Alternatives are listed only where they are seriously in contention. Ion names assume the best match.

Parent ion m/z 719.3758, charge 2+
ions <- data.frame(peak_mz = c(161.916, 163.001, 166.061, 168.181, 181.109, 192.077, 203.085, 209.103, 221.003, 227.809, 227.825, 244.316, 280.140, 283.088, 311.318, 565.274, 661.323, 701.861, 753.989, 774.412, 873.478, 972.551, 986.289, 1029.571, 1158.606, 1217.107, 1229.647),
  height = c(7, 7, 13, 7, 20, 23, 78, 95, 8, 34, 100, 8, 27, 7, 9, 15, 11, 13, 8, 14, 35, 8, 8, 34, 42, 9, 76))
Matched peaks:
| m/z | ion |
|---|---|
| 661.32 | y6 |
| 774.41 | y7 |
| 873.48 | y8 |
| 972.55 | y9 |
| 1029.57 | y10 |
| 1158.61 | y11 |
| 1229.65 | y12 |
| 209.10 | b2 |
| 280.14 | b3 |
| 565.27 | b6 |
| 181.11 | a2 |
Suggested sequence: AHAEGVVIAEATNR
Probability: 0.99
Calculated mass: 1436.7372 Da | Precursor error: -0.1 ppm | Measured neutral mass: 1436.737 Da | Order not shown by the fragments: A1-H2, A9-R14

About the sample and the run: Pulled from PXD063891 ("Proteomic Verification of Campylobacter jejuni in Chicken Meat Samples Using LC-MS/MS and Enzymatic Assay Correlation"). Sample conditions: material: bacterial colonies isolated from retail chicken meat; medium: selective agar, microaerobic, 37 °C; extract: whole-cell lysate, in-gel trypsin digest. Digestion was done with trypsin. The instrument was Orbitrap Exploris 240.